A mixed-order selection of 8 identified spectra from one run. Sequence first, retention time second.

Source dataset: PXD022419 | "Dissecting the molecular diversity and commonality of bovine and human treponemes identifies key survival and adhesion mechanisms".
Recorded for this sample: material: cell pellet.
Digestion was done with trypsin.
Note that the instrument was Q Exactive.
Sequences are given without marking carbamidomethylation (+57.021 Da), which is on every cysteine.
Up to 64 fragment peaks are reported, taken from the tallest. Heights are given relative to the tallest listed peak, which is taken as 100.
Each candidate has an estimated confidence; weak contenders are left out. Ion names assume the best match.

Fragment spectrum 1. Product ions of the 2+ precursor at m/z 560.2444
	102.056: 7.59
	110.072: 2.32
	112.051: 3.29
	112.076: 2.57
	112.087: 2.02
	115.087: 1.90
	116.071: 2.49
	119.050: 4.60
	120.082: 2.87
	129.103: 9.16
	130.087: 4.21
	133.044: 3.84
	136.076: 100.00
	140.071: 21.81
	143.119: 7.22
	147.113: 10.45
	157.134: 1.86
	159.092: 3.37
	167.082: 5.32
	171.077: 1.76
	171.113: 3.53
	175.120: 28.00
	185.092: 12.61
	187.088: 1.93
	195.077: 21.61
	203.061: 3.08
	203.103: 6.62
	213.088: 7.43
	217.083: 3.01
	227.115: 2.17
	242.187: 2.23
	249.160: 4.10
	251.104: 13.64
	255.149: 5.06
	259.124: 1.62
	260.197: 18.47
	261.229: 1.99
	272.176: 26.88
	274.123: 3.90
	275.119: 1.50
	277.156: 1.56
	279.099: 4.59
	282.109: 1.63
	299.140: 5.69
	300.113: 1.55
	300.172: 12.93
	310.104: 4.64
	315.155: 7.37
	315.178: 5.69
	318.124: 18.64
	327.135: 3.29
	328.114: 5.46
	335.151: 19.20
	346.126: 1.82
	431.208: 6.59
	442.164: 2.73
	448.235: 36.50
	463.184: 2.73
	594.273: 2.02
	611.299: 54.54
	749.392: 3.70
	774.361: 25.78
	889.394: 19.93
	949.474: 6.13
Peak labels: [(175.120, "y1"), (335.151, "y2"), (448.235, "y3"), (611.299, "y4"), (774.361, "y5"), (889.394, "y6"), (346.126, "b3"), (431.208, "y3-NH3"), (594.273, "y4-NH3"), (213.088, "b2-H2O"), (328.114, "b3-H2O"), (102.056, "a1"), (203.103, "a2"), (217.083, "internal TD"), (249.160, "internal YL-CO"), (251.104, "internal DY-CO"), (274.123, "internal LC"), (277.156, "internal YL"), (279.099, "internal DY"), (299.140, "internal YY-CO"), (327.135, "internal YY"), (442.164, "internal DYY"), (112.087, "immonium R-NH3"), (133.044, "immonium C(cam)"), (136.076, "immonium Y")]
Peptide: ETDYYLCR
Match confidence: near certain
Not ruled out: none in contention
RT: 36.1 min

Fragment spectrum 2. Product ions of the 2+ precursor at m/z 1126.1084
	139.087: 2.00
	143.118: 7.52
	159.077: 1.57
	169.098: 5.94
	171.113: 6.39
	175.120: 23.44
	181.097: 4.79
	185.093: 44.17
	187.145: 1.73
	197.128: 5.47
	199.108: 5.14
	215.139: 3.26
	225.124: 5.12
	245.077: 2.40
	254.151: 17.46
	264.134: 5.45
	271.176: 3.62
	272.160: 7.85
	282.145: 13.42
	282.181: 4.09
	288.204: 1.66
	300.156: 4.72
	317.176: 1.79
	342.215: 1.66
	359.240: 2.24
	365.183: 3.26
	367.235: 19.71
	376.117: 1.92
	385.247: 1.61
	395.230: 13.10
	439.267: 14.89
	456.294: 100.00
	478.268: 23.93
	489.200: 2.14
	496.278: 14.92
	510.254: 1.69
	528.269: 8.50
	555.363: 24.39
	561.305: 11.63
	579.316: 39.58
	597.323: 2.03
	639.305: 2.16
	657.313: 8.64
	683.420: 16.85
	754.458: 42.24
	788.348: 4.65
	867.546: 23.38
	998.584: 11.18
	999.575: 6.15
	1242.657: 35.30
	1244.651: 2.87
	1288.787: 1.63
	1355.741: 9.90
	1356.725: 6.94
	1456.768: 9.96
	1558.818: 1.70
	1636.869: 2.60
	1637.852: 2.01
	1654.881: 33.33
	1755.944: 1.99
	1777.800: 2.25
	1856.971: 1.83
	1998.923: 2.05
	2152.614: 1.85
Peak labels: [(175.120, "y1"), (288.204, "y2"), (359.240, "y3"), (456.294, "y4"), (555.363, "y5"), (683.420, "y6"), (754.458, "y7"), (867.546, "y8"), (998.584, "y9"), (1242.657, "y11"), (1355.741, "y12"), (1654.881, "y15"), (1755.944, "y16"), (1856.971, "y17"), (225.124, "b2"), (282.145, "b3"), (395.230, "b4"), (496.278, "b5"), (597.323, "b6"), (271.176, "y2-NH3"), (342.215, "y3-NH3"), (439.267, "y4-NH3"), (1636.869, "y15-H2O"), (1637.852, "y15-NH3"), (264.134, "b3-H2O"), (478.268, "b5-H2O"), (579.316, "b6-H2O"), (197.128, "a2"), (254.151, "a3"), (367.235, "a4"), (143.118, "internal LG-CO"), (169.098, "internal PA"), (171.113, "internal LG"), (181.097, "internal TP-H2O"), (187.145, "internal LT-CO"), (199.108, "internal TP"), (215.139, "internal LT"), (245.077, "internal DE"), (272.160, "internal GLT"), (282.181, "internal PAI"), (300.156, "internal TTP"), (376.117, "internal DEM"), (385.247, "internal LGLT"), (489.200, "internal LDEM"), (528.269, "internal PTTLD"), (657.313, "internal PTTLDE")]
Peptide: [Gln->pyro-Glu]-QLGLTTPTTLDEMIAQVPAIR
Match confidence: near certain
Not ruled out: none in contention
RT: 91.5 min

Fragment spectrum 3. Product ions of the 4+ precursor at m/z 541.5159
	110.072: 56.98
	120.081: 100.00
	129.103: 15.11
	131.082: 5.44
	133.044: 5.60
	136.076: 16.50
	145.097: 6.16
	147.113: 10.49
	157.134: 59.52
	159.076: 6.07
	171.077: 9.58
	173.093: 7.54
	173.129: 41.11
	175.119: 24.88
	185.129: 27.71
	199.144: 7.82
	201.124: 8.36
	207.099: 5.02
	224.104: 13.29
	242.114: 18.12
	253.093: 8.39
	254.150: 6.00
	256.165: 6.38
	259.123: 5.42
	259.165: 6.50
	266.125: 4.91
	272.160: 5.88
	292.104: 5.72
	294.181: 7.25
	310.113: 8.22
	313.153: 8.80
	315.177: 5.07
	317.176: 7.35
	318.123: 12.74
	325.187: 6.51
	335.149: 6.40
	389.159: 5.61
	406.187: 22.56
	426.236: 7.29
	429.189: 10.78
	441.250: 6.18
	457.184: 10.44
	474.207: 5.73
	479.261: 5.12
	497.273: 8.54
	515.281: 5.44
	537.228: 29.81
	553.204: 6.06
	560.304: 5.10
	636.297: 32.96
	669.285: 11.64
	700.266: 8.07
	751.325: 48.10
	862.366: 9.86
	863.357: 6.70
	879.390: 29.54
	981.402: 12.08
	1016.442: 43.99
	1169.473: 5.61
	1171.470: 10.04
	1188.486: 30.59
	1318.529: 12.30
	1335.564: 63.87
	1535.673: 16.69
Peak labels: [(175.119, "y1"), (335.149, "y2"), (406.187, "y3"), (537.228, "y4"), (636.297, "y5"), (751.325, "y6"), (879.390, "y7"), (1016.442, "y8"), (1188.486, "y10"), (1335.564, "y11"), (1535.673, "y13"), (185.129, "b2"), (256.165, "b3"), (515.281, "b6"), (318.123, "y2-NH3"), (389.159, "y3-NH3"), (862.366, "y7-NH3"), (1171.470, "y10-NH3"), (1318.529, "y11-NH3"), (426.236, "b5-H2O"), (497.273, "b6-H2O"), (157.134, "a2"), (131.082, "internal SA-CO"), (145.097, "internal AT-CO"), (159.076, "internal SA"), (173.093, "internal AT"), (173.129, "internal LS-CO"), (201.124, "internal LS"), (253.093, "internal DH"), (254.150, "internal SAL-H2O"), (266.125, "internal HQ"), (272.160, "internal SAL"), (310.113, "internal GDH"), (457.184, "internal FGDH"), (110.072, "immonium H"), (120.081, "immonium F"), (133.044, "immonium C(cam)")]
Peptide: ALATSALSIFGDHQDVMACR
Match confidence: near certain
Not ruled out: none in contention
RT: 59.6 min

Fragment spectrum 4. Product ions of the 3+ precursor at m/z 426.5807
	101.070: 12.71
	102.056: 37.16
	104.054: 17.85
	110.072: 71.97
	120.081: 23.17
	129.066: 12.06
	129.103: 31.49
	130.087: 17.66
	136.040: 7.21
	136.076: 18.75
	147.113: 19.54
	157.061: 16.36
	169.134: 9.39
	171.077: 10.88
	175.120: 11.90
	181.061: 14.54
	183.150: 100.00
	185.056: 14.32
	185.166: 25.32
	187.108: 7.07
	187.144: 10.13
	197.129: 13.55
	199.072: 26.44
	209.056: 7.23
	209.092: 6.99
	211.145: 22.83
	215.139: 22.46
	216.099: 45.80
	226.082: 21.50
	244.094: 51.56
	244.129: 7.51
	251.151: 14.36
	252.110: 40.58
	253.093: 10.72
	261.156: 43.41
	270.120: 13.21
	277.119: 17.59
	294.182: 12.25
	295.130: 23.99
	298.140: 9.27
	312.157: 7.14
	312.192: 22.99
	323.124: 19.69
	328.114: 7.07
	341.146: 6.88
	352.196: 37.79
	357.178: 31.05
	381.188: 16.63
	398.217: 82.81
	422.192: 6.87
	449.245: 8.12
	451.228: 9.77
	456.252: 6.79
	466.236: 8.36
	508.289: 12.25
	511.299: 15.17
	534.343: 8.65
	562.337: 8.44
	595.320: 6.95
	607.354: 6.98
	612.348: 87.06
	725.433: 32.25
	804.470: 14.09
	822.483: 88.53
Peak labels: [(147.113, "y1"), (261.156, "y2"), (398.217, "y3"), (511.299, "y4"), (612.348, "y5"), (725.433, "y6"), (822.483, "y7"), (244.094, "b2"), (357.178, "b3"), (129.103, "y1-H2O"), (130.087, "y1-NH3"), (244.129, "y2-NH3"), (381.188, "y3-NH3"), (595.320, "y5-NH3"), (804.470, "y7-H2O"), (226.082, "b2-H2O"), (216.099, "a2"), (169.134, "internal VP-CO"), (183.150, "internal PI-CO"), (187.144, "internal IT-CO"), (197.129, "internal VP"), (211.145, "internal PI"), (215.139, "internal IT"), (251.151, "internal IH"), (252.110, "internal HN"), (294.182, "internal PIT-H2O"), (312.192, "internal PIT"), (352.196, "internal TIH"), (562.337, "internal PITIH"), (102.056, "immonium E"), (110.072, "immonium H")]
Peptide: NEIVPITIHNK
Match confidence: near certain
Not ruled out: none in contention
RT: 35.1 min

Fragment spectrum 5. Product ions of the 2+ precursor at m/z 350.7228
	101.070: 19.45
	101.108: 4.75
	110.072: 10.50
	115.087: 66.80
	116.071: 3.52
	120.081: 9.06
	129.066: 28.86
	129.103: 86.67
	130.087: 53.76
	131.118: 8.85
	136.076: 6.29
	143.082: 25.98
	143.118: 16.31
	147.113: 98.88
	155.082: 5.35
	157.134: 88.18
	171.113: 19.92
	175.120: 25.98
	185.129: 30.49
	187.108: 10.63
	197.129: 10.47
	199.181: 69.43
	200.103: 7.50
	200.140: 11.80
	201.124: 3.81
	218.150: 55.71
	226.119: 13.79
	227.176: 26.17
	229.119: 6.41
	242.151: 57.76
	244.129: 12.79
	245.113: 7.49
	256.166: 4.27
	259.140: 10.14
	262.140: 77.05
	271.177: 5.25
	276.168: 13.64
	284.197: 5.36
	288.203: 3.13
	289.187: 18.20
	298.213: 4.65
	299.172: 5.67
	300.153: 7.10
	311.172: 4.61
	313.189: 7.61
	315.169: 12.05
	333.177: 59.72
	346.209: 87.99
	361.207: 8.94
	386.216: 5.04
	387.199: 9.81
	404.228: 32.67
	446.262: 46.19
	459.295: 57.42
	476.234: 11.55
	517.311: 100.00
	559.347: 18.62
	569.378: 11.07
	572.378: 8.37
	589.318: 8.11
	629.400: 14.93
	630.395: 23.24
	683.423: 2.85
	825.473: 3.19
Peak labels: [(147.113, "y1"), (218.150, "y2"), (289.187, "y3"), (346.209, "y4"), (459.295, "y5"), (572.378, "y6"), (629.400, "y7"), (129.066, "b2"), (242.151, "b3"), (129.103, "y1-H2O"), (130.087, "y1-NH3"), (200.140, "y2-H2O"), (201.124, "y2-NH3"), (271.177, "y3-H2O"), (101.070, "a2"), (200.103, "internal GAA"), (284.197, "internal GLI"), (313.189, "internal IGAA"), (101.108, "immonium K")]
Peptide: AGLIGAAK
Match confidence: near certain
Not ruled out: none in contention
RT: 24.0 min

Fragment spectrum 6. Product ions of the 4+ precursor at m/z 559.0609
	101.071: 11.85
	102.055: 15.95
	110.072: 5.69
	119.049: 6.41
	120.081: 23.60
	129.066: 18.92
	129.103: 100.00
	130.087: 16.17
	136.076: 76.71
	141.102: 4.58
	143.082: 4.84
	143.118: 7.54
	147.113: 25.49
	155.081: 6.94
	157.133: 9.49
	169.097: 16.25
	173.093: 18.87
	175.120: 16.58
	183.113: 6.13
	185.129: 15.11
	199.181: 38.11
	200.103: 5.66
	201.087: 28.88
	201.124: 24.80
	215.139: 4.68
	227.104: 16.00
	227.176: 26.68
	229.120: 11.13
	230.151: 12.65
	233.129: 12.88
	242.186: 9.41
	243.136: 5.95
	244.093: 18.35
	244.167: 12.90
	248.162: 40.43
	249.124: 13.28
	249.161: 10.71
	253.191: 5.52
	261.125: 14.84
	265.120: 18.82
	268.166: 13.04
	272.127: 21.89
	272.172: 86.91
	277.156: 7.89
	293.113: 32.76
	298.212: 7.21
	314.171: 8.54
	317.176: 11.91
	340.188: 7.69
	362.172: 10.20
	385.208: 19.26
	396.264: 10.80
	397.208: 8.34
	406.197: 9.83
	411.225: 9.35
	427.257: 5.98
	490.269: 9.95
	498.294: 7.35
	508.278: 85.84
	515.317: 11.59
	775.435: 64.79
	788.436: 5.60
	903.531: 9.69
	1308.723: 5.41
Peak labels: [(147.113, "y1"), (248.162, "y2"), (411.225, "y3"), (508.278, "y4"), (775.435, "y7"), (903.531, "y8"), (1308.723, "y11"), (227.176, "b2"), (298.212, "b3"), (427.257, "b4"), (498.294, "b5"), (129.103, "y1-H2O"), (130.087, "y1-NH3"), (230.151, "y2-H2O"), (490.269, "y4-H2O"), (199.181, "a2"), (200.103, "internal AAG"), (244.093, "internal GAD"), (268.166, "internal PAV"), (272.127, "internal AEA"), (314.171, "internal LAE"), (362.172, "internal PYT"), (385.208, "internal LAEA"), (396.264, "internal KPAV"), (406.197, "internal LYE"), (102.055, "immonium E"), (136.076, "immonium Y")]
Peptide: ILAEAAGADLYEIKPAVPYTK
Match confidence: near certain
Not ruled out: none in contention
RT: 55.6 min

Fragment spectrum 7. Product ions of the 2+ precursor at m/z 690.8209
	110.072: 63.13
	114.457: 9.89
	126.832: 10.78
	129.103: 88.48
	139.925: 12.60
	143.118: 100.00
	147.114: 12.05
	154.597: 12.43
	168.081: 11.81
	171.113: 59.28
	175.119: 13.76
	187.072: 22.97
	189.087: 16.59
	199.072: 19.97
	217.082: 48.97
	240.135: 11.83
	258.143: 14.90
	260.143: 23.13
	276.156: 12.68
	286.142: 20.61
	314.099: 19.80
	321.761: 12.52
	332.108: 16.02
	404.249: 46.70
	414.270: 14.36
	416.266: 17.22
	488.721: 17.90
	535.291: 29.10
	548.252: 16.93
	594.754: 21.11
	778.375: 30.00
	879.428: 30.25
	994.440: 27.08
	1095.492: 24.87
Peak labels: [(147.114, "y1"), (276.156, "y2"), (404.249, "y3"), (535.291, "y4"), (778.375, "y7"), (879.428, "y8"), (994.440, "y9"), (1095.492, "y10"), (548.252, "y10++"), (171.113, "b2"), (286.142, "b3"), (129.103, "y1-H2O"), (488.721, "y9-H2O++"), (143.118, "a2"), (258.143, "a3"), (187.072, "internal AD"), (189.087, "internal DT-CO"), (199.072, "internal DT-H2O"), (217.082, "internal DT"), (260.143, "internal MK"), (314.099, "internal DTD-H2O"), (332.108, "internal DTD")]
Peptide: VADTDTGADMKEK
Match confidence: near certain
Not ruled out: none in contention
RT: 17.7 min

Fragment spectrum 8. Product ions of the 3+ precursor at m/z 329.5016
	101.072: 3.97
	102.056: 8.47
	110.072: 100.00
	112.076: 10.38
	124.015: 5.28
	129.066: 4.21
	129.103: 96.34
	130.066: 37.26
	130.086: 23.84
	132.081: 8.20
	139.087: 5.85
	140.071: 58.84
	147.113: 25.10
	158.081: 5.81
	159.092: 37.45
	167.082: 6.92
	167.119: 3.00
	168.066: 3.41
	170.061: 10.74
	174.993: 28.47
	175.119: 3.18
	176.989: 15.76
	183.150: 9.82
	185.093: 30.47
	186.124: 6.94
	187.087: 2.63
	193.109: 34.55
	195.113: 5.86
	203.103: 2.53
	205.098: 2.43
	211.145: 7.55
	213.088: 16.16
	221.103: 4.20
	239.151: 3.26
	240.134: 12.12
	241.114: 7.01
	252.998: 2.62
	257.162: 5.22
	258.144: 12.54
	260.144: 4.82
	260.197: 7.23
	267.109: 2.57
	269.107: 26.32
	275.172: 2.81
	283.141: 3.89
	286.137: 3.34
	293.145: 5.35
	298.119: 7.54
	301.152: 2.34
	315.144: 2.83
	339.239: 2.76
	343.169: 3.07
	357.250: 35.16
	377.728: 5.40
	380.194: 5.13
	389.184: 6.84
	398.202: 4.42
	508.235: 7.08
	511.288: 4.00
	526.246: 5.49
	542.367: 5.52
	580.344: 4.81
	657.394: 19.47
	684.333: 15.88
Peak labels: [(147.113, "y1"), (275.172, "y2"), (240.134, "y5+++"), (269.107, "b2"), (526.246, "b4"), (129.103, "y1-H2O"), (130.086, "y1-NH3"), (257.162, "y2-H2O"), (258.144, "y2-NH3"), (508.235, "b4-H2O"), (241.114, "a2"), (389.184, "internal MKE"), (101.072, "immonium Q"), (102.056, "immonium E"), (110.072, "immonium H"), (159.092, "immonium W")]
Peptide: HMKEWQK
Match confidence: near certain
Not ruled out: none in contention
RT: 15.6 min